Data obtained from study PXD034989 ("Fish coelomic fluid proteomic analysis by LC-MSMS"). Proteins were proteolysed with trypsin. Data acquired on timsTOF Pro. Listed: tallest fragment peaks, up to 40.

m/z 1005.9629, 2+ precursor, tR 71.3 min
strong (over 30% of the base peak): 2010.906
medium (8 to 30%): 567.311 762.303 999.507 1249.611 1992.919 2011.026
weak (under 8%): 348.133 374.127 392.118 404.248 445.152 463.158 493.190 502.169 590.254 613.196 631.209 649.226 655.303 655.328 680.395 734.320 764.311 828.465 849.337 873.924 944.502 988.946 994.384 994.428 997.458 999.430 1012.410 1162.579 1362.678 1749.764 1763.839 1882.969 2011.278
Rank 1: SC(+57.02)GSAGEISYGDFIYTGVK
Posterior probability: 0.99
Modifications: carbamidomethylation on C2
Calculated monoisotopic mass: 2009.9041 Da
Share of listed intensity explained: 81%
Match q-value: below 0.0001
From protein: Complement factor H (LOC106572353, A0A1S3MFD1)
Neutral mass: 2009.911 Da
Order not fixed by the main ion series: S1-C2, G3-S4, G6-E7, G11-F13, T16-K19
Peaks accounted for:
392.118	b4
404.248	y4
445.152	b5-18
463.158	b5
502.169	b6-18
567.311	y5
631.209	b7-18
649.226	b7
680.395	y6
762.303	b8
849.337	b9
873.924	y17-17^2+
994.384	b10-18
997.458	precursor-17^2+
999.507	y9
1012.410	b10
1162.579	y10
1249.611	y11
1362.678	y12
1763.839	y17
2010.906	precursor